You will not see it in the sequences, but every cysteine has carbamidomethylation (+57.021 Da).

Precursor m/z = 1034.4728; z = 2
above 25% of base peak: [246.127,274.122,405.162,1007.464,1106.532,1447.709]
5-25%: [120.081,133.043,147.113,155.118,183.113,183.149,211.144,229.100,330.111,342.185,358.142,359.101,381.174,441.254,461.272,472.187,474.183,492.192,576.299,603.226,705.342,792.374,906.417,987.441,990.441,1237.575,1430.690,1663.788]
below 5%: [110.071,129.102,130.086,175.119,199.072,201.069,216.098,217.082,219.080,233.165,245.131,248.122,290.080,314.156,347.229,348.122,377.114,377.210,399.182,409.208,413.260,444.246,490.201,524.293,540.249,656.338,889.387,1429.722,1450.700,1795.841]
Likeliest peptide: CLMSEPLMVTNSEDNSLK
Estimated probability: 99%
Mods: only the fixed ones | Molecular formula: C84H142N22O32S3 | Mass error: -0.6 ppm | Share of listed intensity explained: 84% | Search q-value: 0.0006 | Stretches of unproven order: C1-L2, P6-L7, S16-L17
Identified fragments: {"y1": 147.11, "y3": 347.23, "y4": 461.27, "y5": 576.30, "y6": 705.34, "y7": 792.37, "y8": 906.42, "y9": 1007.46, "y10": 1106.53, "y11": 1237.58, "y13": 1447.71, "y15": 1663.79, "b2": 274.12, "b3": 405.16, "b4": 492.19, "y1-H2O": 129.10, "y1-NH3": 130.09, "y4-NH3": 444.25, "y8-NH3": 889.39, "y9-NH3": 990.44, "y13-NH3": 1430.69, "b4-H2O": 474.18, "b5-H2O": 603.23, "a1": 133.04, "a2": 246.13, "internal-PL-CO": 183.15, "internal-SE-H2O": 199.07, "internal-MS-H2O": 201.07, "internal-PL": 211.14, "internal-TN": 216.10, "internal-SE": 217.08, "internal-MS": 219.08, "internal-LM": 245.13, "internal-MSE-H2O": 330.11, "internal-PLM": 342.19, "internal-MSE": 348.12, "internal-PLMV": 441.25}

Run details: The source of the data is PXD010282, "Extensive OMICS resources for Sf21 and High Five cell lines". Species in the dataset: Spodoptera frugiperda and Trichoplusia ni. Conditions of this sample: strain: Sf21; material: cells; extract: tryptic peptides, high pH reversed-phase prefractionated; method: MaxQuant Andromeda peak list, HCD FTMS. The digesting enzyme was trypsin. Note that fragments of known charge are reported as if singly charged.